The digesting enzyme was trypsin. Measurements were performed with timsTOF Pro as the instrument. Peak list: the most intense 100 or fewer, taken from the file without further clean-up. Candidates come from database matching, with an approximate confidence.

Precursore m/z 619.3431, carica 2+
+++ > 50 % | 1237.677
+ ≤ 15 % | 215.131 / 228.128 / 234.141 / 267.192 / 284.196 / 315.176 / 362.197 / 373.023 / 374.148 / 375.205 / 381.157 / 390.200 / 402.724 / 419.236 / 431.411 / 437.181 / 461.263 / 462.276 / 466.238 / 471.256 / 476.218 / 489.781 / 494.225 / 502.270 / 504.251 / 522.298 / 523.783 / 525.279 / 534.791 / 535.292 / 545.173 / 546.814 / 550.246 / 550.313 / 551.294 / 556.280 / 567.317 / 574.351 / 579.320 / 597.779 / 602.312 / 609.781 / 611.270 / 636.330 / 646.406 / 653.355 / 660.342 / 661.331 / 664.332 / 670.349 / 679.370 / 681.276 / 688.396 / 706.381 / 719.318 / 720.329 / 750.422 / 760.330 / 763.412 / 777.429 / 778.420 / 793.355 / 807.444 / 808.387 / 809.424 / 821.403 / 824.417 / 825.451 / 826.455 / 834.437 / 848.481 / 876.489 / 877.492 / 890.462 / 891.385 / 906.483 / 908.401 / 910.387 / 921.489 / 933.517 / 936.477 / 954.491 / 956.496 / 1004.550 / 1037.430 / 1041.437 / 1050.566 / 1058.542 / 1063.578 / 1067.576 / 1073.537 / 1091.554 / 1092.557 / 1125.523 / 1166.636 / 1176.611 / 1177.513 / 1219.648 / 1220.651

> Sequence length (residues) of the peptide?
Its length is 12 residues.

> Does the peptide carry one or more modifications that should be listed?
No, nothing to report.

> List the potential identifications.
AVLEHNLVGASK (prob. 99%)

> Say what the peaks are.
y2 = 234.141, b3 = 284.196, y4 = 362.197, y5 = 461.263, y10-18^2 = 525.279, y6 = 574.351, b6 = 664.332, y7 = 688.396, b7 = 777.429, y8-18 = 807.444, y8 = 825.451, y8 isotope = 826.455, b8 = 876.489, b8 isotope = 877.492, b9 = 933.517, y9-18 = 936.477, y9 = 954.491, b10 = 1004.550, y10-17 = 1050.566, y10 = 1067.576, y11 = 1166.636, prec = 1237.677

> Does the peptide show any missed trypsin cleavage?
No missed sites.